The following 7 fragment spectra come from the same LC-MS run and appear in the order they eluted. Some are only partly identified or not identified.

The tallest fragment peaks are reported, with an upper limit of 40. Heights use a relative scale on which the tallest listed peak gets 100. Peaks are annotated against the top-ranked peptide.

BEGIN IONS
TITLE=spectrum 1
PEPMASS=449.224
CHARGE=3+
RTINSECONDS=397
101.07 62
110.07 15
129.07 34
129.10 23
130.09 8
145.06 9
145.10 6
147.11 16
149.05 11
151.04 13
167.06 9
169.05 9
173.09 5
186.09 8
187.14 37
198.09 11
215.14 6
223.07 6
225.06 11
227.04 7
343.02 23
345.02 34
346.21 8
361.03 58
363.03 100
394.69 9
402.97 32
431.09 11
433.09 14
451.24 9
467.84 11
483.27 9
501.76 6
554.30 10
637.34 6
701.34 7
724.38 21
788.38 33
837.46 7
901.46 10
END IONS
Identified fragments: a2 101.07, immonium H 110.07, b2 129.07, y1-H2O 129.10, y1-NH3 130.09, y1 147.11, b3 186.09, y4 346.21, y8(2+) 394.69, y9(2+) 451.24, y5 483.27, y10(2+) 501.76, y6 554.30, y7-CH4SO 637.34, y7 701.34, y8-CH4SO 724.38, y8 788.38, y9-CH4SO 837.46, y9 901.46
ID: GAGSATLSM(ox)AHAGAK (0.99)
Calculated mass: 1344.6456 Da; Protein match: Malate dehydrogenase, mitochondrial (MDH1, P17505); Position in protein: 237-251

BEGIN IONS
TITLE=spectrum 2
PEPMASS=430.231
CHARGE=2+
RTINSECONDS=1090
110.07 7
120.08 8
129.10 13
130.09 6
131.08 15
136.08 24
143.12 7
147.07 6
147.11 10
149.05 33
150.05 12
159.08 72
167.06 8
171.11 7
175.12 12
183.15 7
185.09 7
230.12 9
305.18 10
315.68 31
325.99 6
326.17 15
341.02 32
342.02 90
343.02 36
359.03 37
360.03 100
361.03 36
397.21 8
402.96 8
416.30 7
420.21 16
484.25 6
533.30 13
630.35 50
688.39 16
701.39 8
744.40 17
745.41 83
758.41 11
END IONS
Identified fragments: y1-H2O 129.10, y1-NH3 130.09, a2 131.08, y1 147.11, b2 159.08, b3 230.12, y3 305.18, y6(2+) 315.68, int(PLD) 326.17, int(APLD) 397.21, y4 420.21, int(PLDAS) 484.25, y5 533.30, y6 630.35, y7 701.39, y8 758.41
ID: TGAPLDASK (0.99)
Calculated mass: 858.4447 Da; Protein match: Branched-chain-amino-acid aminotransferase, mitochondrial (BAT1, P38891); Position in protein: 19-27

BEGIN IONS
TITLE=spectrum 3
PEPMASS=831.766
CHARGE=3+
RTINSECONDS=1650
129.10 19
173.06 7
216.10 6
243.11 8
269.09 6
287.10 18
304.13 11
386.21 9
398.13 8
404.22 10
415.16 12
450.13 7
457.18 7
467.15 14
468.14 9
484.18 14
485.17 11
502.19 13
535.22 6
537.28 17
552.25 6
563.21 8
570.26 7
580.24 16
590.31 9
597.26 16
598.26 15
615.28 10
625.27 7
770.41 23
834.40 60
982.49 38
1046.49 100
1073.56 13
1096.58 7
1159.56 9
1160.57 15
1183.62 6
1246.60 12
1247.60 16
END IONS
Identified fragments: b7(2+) 386.21, y10(2+) 537.28, y10 1073.56, b21(2+) 1159.56, y11-H2O 1183.62
ID: LKDKDGNEFMLKPPHGDGLPQR selected as M+1 (0.40)

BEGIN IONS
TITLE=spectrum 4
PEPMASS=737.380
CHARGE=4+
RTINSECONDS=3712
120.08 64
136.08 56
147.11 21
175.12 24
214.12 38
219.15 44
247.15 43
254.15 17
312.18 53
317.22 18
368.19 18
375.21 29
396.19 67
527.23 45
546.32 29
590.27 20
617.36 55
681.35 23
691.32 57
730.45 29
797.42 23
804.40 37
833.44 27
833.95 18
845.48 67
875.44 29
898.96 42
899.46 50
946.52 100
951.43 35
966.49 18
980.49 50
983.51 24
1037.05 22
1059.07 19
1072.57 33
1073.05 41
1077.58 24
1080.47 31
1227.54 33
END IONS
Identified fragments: immonium Y 136.08, y1 175.12, y2 312.18, y4 590.27, y5 691.32, y6 804.40, y7 875.44, y16(2+) 983.51, b10-NH3 1077.58
ID: ERPVTVNGQIVSRPMMYLALTYDHR (0.90)
Calculated mass: 2945.5004 Da; Protein match: Dihydrolipoyllysine-residue succinyltransferase component of 2-oxoglutarate dehydrogenase complex, mitochondrial (KGD2, P19262); Position in protein: 412-436

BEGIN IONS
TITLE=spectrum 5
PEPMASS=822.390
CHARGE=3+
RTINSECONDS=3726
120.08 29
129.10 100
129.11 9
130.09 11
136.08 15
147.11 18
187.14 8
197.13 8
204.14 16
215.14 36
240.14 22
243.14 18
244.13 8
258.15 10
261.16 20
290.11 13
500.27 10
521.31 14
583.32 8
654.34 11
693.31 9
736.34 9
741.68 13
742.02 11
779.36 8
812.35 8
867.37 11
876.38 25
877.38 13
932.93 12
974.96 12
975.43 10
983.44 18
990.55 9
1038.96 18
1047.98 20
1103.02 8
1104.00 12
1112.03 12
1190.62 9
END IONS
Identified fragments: immonium F 120.08, y1-H2O 129.10, y1-NH3 130.09, y1 147.11, a2 215.14, int(EK-H2O) 240.14, b2 243.14, y2-NH3 244.13, int(EK) 258.15, y2 261.16, b4 500.27, y4 521.31, b5-H2O 583.32, y15-H2O(2+) 867.37, y15(2+) 876.38, y16(2+) 932.93, y17-NH3(2+) 974.96, y17(2+) 983.44, y18-H2O(2+) 1038.96, y18(2+) 1047.98, y19-H2O(2+) 1103.02, y19(2+) 1112.03
ID: IEKETLPESTSLDSFNDFLNK with a calcium ion in place of two protons (+37.947 Da) (unlocalised) (0.40)

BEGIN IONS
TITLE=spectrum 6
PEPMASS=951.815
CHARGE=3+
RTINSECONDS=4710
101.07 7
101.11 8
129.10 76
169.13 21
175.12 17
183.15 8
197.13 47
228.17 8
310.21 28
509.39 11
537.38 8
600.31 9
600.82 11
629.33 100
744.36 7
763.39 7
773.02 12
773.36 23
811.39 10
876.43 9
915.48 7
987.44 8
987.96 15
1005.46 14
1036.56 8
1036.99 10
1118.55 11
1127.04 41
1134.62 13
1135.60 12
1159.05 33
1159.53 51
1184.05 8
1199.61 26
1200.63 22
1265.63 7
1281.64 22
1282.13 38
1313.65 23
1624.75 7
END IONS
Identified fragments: a1 101.11, y1 175.12, b2 228.17, int(PVL) 310.21, a5 509.39, b5 537.38, y5 629.33, y6 744.36, y18(2+) 987.44, y8 1005.46, y19(2+) 1036.99, y9 1118.55, y21-CH4SO(2+) 1127.04, b12-H2O 1134.62, y21(2+) 1159.05, y10 1265.63, y24-CH4SO(2+) 1281.64, y24(2+) 1313.65
ID: KVPVLPM(ox)VAGGSGLDEFINFDPEVER with a sodium ion in place of a proton (+21.982 Da) (unlocalised) (0.40)

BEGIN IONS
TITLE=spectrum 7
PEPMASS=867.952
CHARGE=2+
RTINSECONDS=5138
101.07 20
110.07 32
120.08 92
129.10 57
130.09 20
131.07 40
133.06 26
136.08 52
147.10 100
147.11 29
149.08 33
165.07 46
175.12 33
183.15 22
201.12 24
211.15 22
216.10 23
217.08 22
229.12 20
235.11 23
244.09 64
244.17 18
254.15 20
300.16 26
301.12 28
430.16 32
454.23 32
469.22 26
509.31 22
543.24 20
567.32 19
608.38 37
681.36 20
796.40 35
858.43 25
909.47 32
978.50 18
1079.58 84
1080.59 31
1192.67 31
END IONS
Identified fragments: immonium Q 101.07, y1-H2O 129.10, y1-NH3 130.09, immonium Y 136.08, y1 147.11, a2 216.10, b2 244.09, int(GEL) 300.16, b3 301.12, b4 430.16, y4 454.23, b5 543.24, y5 567.32, y6 681.36, y7 796.40, y8 909.47, y10 1079.58, y11 1192.67
ID: DQGELIGILN(deam)NLGYSK (0.85); or DQGELIGILNN(deam)LGYSK (0.10)
Calculated mass: 1733.8836 Da; Protein match: NADH-cytochrome b5 reductase 2 (MCR1, P36060); Position in protein: 281-296

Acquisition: The sample is from Saccharomyces cerevisiae. Recorded for this sample: material: mitochondria; genotype: fmp40 deletion; method: Orbitrap Exploris 480, DDA positive mode. Enzymatic digestion was performed using trypsin. Fragmentation was done with HCD.